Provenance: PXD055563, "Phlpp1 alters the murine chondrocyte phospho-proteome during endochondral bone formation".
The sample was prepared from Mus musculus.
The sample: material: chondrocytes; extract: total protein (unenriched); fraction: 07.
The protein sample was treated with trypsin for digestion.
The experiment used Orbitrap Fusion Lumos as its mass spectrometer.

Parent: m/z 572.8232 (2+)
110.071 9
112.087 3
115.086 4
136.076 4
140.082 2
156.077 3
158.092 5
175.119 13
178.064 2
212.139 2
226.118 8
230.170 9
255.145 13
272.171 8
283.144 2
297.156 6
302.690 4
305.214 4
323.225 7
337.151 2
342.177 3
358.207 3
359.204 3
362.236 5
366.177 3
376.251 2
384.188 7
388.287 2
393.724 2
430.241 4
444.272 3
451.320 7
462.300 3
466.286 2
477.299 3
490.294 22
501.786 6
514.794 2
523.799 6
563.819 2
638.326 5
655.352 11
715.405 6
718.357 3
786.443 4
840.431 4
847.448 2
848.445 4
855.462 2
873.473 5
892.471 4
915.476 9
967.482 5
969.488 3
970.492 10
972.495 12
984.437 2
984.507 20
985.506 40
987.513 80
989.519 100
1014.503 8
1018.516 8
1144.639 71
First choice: (tmtpro)-GQPQASPR
Est. probability: 0.99
Alternative assignments: n/a
Modifications: a TMTpro tag on the N-terminus
Theoretical neutral mass: 1143.6321 Da
Precursor mass error: -0.2 ppm
Explained intensity: 31%
Cleavages seen: 6 of 7
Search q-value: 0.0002
Precursor neutral mass: 1143.632 Da
Stretches of unproven order: P3-Q4
Interpreted peaks: Imm-R-NH3 = 112.09 | y(1)-NH3 = 158.09 | y(1) = 175.12 | y(2)-NH3 = 255.15 | y(2) = 272.17 | intact tag = 305.21 | y(3)-NH3 = 342.18 | y(3) = 359.20 | b(1) = 362.24 | y(4) = 430.24 | a(2) = 462.30 | b(2) = 490.29 | parent-H2O++ = 563.82 | y(6)-NH3 = 638.33 | y(6) = 655.35 | b(4) = 715.41 | b(5) = 786.44 | b(6)-H2O = 855.46 | b(6) = 873.47 | parent = 1144.64